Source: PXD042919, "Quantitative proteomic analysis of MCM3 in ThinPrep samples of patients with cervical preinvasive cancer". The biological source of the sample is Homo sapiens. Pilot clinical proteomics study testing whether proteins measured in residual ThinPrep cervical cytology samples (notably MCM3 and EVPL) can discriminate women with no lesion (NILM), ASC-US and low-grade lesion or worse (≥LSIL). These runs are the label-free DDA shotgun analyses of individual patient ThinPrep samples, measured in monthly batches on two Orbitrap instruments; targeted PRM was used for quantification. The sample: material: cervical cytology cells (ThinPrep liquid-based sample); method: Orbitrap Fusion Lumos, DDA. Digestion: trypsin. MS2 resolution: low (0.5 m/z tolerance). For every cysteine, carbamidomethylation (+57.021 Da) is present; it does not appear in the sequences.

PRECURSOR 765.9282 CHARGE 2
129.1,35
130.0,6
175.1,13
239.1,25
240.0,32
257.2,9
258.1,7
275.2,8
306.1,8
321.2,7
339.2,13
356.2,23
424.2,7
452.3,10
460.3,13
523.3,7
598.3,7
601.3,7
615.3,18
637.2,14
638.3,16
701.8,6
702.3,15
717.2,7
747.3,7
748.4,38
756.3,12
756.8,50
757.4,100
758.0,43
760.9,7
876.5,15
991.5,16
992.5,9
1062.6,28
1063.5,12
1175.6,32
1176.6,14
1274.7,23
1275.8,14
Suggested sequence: QKVLADSSLEGQKK
Confidence: 99%
Modified residues: none; Error: +0.3 ppm; Matched intensity: 64%; Protein: Isoform 2 of Serpin B12 (SERPINB12, Q96P63-2); Residues: 80-93; Measured neutral mass: 1529.842 Da
Fragment ions: y2 (275.2), y4 (460.3), y8 (876.5), y9 (991.5), y10 (1062.6), y11 (1175.6), y12 (1274.7), y13^2+ (701.8), b2 (257.2), b3 (356.2), y1-H2O (129.1), b2-H2O (239.1), b2-NH3 (240.0), b3-NH3 (339.2), b4-NH3 (452.3), b5-NH3 (523.3), b6-H2O (637.2), b6-NH3 (638.3), precursor-H2O^2+ (757.4), y9 iso1 (992.5), y10 iso1 (1063.5), y11 iso1 (1176.6), y12 iso1 (1275.8)